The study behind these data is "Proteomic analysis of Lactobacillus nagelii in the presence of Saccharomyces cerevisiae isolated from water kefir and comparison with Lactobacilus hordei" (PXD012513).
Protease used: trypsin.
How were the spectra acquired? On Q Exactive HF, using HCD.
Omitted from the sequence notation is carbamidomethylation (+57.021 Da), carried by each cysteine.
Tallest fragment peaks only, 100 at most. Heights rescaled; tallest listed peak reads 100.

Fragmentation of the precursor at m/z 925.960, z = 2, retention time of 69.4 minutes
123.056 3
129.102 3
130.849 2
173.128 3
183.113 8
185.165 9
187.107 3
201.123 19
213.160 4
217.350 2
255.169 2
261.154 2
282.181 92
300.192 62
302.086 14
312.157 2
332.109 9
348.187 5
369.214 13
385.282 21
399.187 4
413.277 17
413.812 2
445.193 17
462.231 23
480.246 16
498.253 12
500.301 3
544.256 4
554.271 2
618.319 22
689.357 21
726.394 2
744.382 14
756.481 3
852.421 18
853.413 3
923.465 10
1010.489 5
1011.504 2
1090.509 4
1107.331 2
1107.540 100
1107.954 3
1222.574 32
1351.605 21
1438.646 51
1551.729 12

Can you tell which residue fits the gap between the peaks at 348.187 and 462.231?
Gap 114.044: asparagine (N), residue mass 114.043.

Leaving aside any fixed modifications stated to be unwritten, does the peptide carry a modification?
No.

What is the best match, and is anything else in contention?
ISVISEDPSAYAGVNSNK
Estimated probability: 99%

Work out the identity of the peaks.
m/z 1107.540: y11
m/z 282.181: b3-H2O
m/z 300.192: b3
m/z 1438.646: y14
m/z 1222.574: y12
m/z 462.231: y4
m/z 618.319: y6
m/z 1351.605: y13
m/z 385.282: a4
m/z 689.357: y7
m/z 201.123: b2
m/z 852.421: y8
m/z 445.193: int(ISED)
m/z 413.277: b4
m/z 744.382: b7
m/z 1551.729: y15
m/z 923.465: y9
m/z 185.165: int(VI-CO)
m/z 332.109: int(SED)
m/z 183.113: b2-H2O
m/z 348.187: y3
m/z 1010.489: y10
m/z 213.160: int(VI)
m/z 1090.509: y11-NH3
m/z 173.128: a2
m/z 187.107: int(SV)
m/z 129.102: y1-H2O
m/z 500.301: b5
m/z 261.154: y2
m/z 554.271: y11 2+